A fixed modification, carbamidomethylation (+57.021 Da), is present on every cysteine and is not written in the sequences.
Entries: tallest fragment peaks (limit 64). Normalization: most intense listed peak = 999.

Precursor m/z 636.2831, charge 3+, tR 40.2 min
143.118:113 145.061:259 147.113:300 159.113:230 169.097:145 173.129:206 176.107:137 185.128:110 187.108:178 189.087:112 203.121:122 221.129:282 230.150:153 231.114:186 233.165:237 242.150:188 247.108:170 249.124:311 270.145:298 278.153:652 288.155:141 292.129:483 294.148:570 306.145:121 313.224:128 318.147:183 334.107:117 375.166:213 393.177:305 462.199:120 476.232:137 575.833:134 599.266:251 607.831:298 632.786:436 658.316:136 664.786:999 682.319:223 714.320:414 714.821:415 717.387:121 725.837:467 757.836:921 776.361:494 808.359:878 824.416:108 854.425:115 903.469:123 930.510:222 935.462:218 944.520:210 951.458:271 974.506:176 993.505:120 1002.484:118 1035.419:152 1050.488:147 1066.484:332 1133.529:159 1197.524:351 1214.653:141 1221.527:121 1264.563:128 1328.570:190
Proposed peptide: SGFTSVMMDGSLREDM[+15.9949]K
Confidence: 0.99
PTMs: oxidation on M16; Intensity explained: 72%; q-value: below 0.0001; Measured neutral mass: 1905.827 Da; Residues whose order the peaks leave open: S1-G2, G10-D15
Explained peaks:
143.118 113 ?
145.061 259 b2
147.113 300 y1
159.113 230 internal SV-CO
169.097 145 internal SV-H2O
173.129 206 ?
176.107 137 ?
185.128 110 ?
187.108 178 internal SV
189.087 112 internal TS
203.121 122 internal VM-CO
221.129 282 internal FT-CO
230.150 153 y2-CH4SO
231.114 186 internal VM
233.165 237 ?
242.150 188 ?
247.108 170 ?
249.124 311 internal FT
270.145 298 internal TSV-H2O
278.153 652 ?
288.155 141 internal TSV
292.129 483 b3
294.148 570 y2
306.145 121 internal GFT
313.224 128 ?
318.147 183 internal SVM
334.107 117 ?
375.166 213 b4-H2O
393.177 305 b4
462.199 120 b5-H2O
476.232 137 y8++
575.833 134 ?
599.266 251 y10++
607.831 298 ?
632.786 436 y11-CH4SO++
658.316 136 ?
664.786 999 y11++
682.319 223 y12-CH4SO++
714.320 414 y12++
714.821 415 y12++ 13C
717.387 121 ?
725.837 467 y13-CH4SO++
757.836 921 y13++
776.361 494 y14-CH4SO++
808.359 878 y14++
824.416 108 ?
854.425 115 ?
903.469 123 ?
930.510 222 ?
935.462 218 ?
944.520 210 ?
951.458 271 y8
974.506 176 ?
993.505 120 ?
1002.484 118 y9-CH4SO
1035.419 152 ?
1050.488 147 ?
1066.484 332 y9
1133.529 159 y10-CH4SO
1197.524 351 y10
1214.653 141 ?
1221.527 121 ?
1264.563 128 y11-CH4SO
1328.570 190 y11

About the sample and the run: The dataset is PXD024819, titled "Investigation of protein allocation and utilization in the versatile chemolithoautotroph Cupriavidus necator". Sampled organism(s): Cupriavidus necator H16. Sample details: strain: H16 (DSM 428); genome: GCA_000009285.2; material: whole cells; setting: chemostat steady state; medium: minimal medium, ammonium limitation (fructose carbon source); dilution rate: 0.25 per hour. For digestion, trypsin was used. Instrument used: Q Exactive HF. Fragmentation used: HCD.